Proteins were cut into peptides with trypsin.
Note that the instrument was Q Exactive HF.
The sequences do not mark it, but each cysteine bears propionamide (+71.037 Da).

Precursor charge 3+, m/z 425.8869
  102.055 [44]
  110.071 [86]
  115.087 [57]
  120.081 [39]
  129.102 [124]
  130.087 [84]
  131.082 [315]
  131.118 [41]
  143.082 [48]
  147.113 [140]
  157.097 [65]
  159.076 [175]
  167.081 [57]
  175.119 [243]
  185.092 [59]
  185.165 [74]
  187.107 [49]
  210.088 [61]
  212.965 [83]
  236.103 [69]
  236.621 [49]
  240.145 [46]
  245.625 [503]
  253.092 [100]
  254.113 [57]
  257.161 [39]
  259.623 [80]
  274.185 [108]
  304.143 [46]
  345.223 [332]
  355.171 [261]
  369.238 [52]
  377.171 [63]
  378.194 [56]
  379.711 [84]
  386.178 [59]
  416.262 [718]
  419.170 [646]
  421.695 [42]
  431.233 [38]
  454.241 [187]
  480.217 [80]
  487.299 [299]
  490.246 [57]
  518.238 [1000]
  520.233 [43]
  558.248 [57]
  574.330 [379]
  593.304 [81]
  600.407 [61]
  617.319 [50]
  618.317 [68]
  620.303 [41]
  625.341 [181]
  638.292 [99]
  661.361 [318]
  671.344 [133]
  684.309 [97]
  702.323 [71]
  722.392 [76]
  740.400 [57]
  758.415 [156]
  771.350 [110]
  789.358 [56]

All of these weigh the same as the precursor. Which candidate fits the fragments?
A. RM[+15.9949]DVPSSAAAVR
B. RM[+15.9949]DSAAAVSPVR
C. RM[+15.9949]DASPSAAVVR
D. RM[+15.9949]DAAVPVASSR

Option A: RM[+15.9949]DVPSSAAAVR. Series b and y, matched ions: 16 for A, 5 for B, 5 for C and 4 for D.

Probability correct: 99%
Peak assignments: [(115.087, "int AA-CO"), (131.082, "int SA-CO"), (143.082, "int AA"), (157.097, "int PS-CO"), (159.076, "int SA"), (167.081, "int PS-H2O"), (175.119, "y1+"), (185.092, "int PS"), (210.088, "b3++"), (240.145, "b2-CH4SO+"), (257.161, "y2-NH3+"), (259.623, "b4++"), (274.185, "y2+"), (304.143, "b2+"), (345.223, "y3+"), (355.171, "b3-CH4SO+"), (379.711, "y8++"), (386.178, "b7-H2O++"), (416.262, "y4+"), (419.170, "b3+"), (421.695, "b8-H2O++"), (454.241, "b4-CH4SO+"), (487.299, "y5+"), (490.246, "a4+"), (518.238, "b4+"), (574.330, "y6+"), (661.361, "y7+"), (684.309, "b6-H2O+"), (702.323, "b6+"), (740.400, "y8-H2O+"), (758.415, "y8+"), (771.350, "b7-H2O+"), (789.358, "b7+")]